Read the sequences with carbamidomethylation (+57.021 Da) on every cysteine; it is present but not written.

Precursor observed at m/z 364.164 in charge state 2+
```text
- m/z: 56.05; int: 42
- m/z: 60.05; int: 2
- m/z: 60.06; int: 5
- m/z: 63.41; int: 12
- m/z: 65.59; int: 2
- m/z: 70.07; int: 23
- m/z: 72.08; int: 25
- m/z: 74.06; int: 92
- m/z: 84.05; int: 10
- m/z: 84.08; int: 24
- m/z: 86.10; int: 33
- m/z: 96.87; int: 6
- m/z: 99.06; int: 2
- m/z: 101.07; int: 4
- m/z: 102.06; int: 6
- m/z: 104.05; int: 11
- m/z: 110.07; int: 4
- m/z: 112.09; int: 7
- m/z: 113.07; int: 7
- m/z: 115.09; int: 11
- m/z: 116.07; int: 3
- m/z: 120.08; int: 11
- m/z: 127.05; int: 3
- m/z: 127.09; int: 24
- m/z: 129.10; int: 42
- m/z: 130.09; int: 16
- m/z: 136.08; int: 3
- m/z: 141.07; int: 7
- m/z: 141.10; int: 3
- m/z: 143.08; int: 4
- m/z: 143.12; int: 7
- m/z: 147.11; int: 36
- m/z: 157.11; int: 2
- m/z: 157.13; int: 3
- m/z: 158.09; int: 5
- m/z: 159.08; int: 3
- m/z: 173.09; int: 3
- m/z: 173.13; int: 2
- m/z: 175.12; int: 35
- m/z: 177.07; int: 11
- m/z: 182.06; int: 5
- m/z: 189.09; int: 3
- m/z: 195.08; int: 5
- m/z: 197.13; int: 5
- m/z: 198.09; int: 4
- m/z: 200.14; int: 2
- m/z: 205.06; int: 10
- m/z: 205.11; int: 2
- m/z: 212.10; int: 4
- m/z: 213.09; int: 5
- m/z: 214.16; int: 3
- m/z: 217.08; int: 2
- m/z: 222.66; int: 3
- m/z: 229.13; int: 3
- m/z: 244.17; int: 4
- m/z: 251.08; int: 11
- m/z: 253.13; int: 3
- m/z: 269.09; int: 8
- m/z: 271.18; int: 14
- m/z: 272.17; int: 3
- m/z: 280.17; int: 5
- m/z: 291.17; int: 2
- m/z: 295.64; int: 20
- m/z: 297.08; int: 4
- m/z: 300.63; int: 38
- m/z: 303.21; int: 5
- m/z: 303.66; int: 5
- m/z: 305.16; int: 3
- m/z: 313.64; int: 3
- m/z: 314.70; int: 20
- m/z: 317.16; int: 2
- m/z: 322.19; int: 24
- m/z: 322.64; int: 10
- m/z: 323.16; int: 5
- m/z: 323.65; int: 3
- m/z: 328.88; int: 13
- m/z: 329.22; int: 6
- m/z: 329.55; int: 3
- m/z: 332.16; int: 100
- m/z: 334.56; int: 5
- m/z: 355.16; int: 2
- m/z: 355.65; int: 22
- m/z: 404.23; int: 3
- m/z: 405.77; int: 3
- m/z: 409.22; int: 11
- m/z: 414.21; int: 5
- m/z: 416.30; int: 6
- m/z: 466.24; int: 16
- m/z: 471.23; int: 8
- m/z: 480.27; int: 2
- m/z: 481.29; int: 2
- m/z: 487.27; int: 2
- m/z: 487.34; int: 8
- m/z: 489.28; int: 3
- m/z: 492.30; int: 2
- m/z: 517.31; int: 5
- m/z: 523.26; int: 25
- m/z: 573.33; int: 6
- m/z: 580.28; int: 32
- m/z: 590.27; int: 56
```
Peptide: M[Oxidation]GGGSFR
Confidence in the match: almost certain
Chemical formula: C29H46N10O10S
Cleavages seen: 6 of 6
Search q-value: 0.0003
Neutral mass: 726.313 Da
Residues whose order the peaks leave open: none
Peak labels:
| m/z | ion |
|---|---|
| 60.05 | S immonium |
| 104.05 | M immonium |
| 112.09 | R-NH3 immonium |
| 120.08 | F immonium |
| 141.07 | b2-CH4SO |
| 157.11 | y1-H2O |
| 158.09 | y1-NH3 |
| 175.12 | y1 |
| 177.07 | a2 |
| 198.09 | b3-CH4SO |
| 205.06 | b2 |
| 253.13 | y5-H2O^2 |
| 305.16 | y2-NH3 |
| 322.19 | y2 |
| 332.16 | prec-CH4SO^2 |
| 355.16 | prec-H2O^2 |
| 355.65 | prec-NH3^2 |
| 409.22 | y3 |
| 466.24 | y4 |
| 523.26 | y5 |
| 580.28 | y6 |

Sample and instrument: Conditions of this sample: organism: Synechococcus; treatment: cyanophage infection. The digest was prepared with trypsin. Instrument: Q Exactive (fragmentation by HCD).